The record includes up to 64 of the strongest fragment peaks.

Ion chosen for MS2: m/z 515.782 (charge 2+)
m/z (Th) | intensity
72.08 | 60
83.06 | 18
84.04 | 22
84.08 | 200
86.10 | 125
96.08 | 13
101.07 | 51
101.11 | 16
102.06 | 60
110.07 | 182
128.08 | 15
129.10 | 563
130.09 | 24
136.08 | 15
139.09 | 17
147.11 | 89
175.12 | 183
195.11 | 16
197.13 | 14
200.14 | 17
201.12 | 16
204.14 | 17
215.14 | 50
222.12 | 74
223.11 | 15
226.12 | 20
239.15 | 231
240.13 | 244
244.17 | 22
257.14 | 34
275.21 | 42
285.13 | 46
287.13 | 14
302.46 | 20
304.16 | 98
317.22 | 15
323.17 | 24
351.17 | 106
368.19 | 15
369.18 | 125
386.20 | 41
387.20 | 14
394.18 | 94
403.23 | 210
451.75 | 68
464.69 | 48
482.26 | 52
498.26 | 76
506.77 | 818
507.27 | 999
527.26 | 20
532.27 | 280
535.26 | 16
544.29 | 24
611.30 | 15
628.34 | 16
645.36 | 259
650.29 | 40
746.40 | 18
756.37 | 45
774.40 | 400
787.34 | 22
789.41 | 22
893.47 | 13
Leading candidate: QKELEVER
Match confidence: 0.99
Mods: none | Formula: C43H75N13O16 | Calculated monoisotopic mass: 1029.5455 Da | Intensity explained: 70% | Taxon: Nasonia vitripennis | Measured neutral mass: 1029.549 Da | Residues whose order the peaks leave open: none
Matched peaks:
y1: 175.12
y2: 304.16
y3: 403.23
y4: 532.27
y5: 645.36
y6: 774.40
y7^2+: 451.75
b3: 386.20
b5: 628.34
y2-NH3: 287.13
b2-H2O: 239.15
b2-NH3: 240.13
b3-H2O: 368.19
b3-NH3: 369.18
b4-NH3: 482.26
b5-NH3: 611.30
a1: 101.07
precursor-H2O^2+: 506.77
precursor-NH3^2+: 507.27
Imm-V: 72.08
Imm-E-H2O: 84.04
Imm-K-NH3: 84.08
Imm-L/I: 86.10
Imm-K: 101.11
Imm-E: 102.06

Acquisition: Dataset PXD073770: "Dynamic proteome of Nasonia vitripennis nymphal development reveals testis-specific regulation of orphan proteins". Derived from Nasonia vitripennis. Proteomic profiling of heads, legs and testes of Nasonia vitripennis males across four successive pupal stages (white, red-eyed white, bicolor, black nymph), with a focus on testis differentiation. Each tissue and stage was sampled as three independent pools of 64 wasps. The peptides result from digestion with trypsin. Which instrument? Q Exactive HF.